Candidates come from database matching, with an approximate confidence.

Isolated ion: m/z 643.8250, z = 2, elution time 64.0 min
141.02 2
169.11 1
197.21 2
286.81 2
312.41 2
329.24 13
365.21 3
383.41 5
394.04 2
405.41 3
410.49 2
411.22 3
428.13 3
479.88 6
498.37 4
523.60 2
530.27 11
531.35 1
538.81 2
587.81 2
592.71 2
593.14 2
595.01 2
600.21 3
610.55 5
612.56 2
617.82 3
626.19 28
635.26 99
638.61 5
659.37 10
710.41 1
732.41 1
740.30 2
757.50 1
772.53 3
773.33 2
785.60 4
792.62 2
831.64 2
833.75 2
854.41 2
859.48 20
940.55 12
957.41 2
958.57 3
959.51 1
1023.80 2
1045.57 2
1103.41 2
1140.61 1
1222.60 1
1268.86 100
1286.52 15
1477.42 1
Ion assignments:
ion	m/z
y5	530.27
y6 +E	659.37
y7 +I	772.53
y8 +S	859.48
y9²⁺ +V	479.88
y10 +S	1045.57
b7	757.50
y11-H2O	1140.61
b4-NH3	411.22
b5-NH3	498.37
b6-H2O	610.55
b7-NH3	740.30
b8-NH3	854.41
b3 or y3	329.24
b9-H2O or y9-H2O	940.55
p-H2O²⁺	635.26
y5 M+1	531.35
y7 M+1	773.33
Sequence: QISVSIENSPGR
P(correct): 0.99
Modified residues: none; Formula: C53H91N17O20; Explained intensity: 47%; Backbone bonds with an ion: 6 of 11; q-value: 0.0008; Protein: ACT domain-containing protein (dnm_025920, A0A975BJN9); Protein positions: 6-17; Organism: Desulfonema magnum; Measured neutral mass: 1285.635 Da; Order not fixed by the main ion series: Q1-I2, N8-R12

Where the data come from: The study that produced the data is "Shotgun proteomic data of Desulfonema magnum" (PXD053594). Biological source: Desulfonema magnum str. Montpellier. Sample details: material: cells; medium: butyrate; extract: whole-cell lysate, in-solution tryptic digest (shotgun). The enzyme used for digestion was trypsin. These spectra were measured on Bruker Daltonics amaZon series. Fragment m/z values are accurate only to about 0.5.